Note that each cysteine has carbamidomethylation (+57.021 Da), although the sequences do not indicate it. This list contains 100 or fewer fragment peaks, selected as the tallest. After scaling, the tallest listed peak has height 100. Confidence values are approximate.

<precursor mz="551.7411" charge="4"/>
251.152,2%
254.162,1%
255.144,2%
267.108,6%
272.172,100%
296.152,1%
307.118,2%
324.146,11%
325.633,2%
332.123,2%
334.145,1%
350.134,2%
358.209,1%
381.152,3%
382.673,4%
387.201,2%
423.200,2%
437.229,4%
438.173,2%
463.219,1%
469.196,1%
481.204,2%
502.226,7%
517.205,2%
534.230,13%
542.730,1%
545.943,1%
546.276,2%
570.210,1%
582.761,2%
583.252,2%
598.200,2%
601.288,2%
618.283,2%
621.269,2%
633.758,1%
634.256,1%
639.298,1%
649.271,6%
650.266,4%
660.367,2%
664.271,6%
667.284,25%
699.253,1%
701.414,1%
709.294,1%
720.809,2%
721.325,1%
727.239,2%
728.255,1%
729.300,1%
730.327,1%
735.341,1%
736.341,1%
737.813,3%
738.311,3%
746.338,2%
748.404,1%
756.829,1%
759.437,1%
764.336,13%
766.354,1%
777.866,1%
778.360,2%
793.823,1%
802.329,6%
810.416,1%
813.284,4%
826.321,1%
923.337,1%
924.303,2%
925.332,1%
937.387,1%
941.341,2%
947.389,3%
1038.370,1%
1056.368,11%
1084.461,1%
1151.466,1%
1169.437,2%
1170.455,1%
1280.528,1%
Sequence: WHLDDPLDQHGCEVDDPR
Confidence: very strong, 99%
Modified residues: only the fixed ones
Molecular formula: C93H134N28O33S
Theoretical neutral mass: 2202.9389 Da
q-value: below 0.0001
Protein: Immunity MXAN-0049 protein domain-containing protein (MXAN_0847, Q1DE14)
Protein positions: 21-38
Taxon: Myxococcus xanthus
Neutral mass: 2202.935 Da
Interpreted peaks:
- int HL, 251.152
- y2-H2O+, 254.162
- y2-NH3+, 255.144
- y2+, 272.172
- a2+, 296.152
- b2+, 324.146
- b5++, 334.145
- int DQH, 381.152
- b6++, 382.673
- y3+, 387.201
- b3+, 437.229
- int DQHG, 438.173
- int HLDD, 481.204
- y4+, 502.226
- y9++, 542.730
- y5+, 601.288
- b5-H2O+, 649.271
- y11++, 664.271
- b5+, 667.284
- y12++, 720.809
- b12-NH3++, 729.300
- a6+, 736.341
- b12++, 737.813
- b12++ M+1, 738.311
- b6+, 764.336
- b13-NH3++, 793.823
- b13++, 802.329
- y8+, 947.389

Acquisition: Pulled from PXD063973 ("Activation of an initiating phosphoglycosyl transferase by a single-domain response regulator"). The sample was sourced from Myxococcus xanthus DK 1622. The sample: strain: DK1622 background; material: cells. Digestion was done with trypsin. Instrument used: Orbitrap Exploris 480. Fragmentation used: HCD.